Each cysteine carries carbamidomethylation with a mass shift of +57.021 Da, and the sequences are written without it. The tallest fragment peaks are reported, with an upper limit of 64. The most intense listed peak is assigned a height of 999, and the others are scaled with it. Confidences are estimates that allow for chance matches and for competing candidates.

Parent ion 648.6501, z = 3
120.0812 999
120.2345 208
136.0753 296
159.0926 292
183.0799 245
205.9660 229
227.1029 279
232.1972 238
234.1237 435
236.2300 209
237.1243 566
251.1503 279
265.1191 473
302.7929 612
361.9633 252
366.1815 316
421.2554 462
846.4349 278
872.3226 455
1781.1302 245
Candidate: LHDMMEDLLAQPEVFR, probability 0.90
Mods: none
Molecular formula: C85H134N22O26S2
Precursor mass error: +0.2 ppm
Explained intensity: 38%
Bond coverage: 5 of 15
Source protein: JmjC domain-containing protein (PMI0883, B4EVF7)
Neutral mass: 1942.928 Da
Order taken from the database: L1-H2, M4-D7, A10-E13, V14-R16
Matched peaks: 120.0812 imm. F; 421.2554 y(3); 872.3226 b(7); 366.1815 b(3); 251.1503 b(2); 846.4349 y(7)

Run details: Species listed for the study: Candida albicans and Proteus mirabilis HI4320. Recorded for this sample: strain: HI4320; medium: KBM cell culture medium; treatment: none (unconditioned medium); time: 5 h. Enzyme: trypsin. The measurements were made on Q Exactive HF.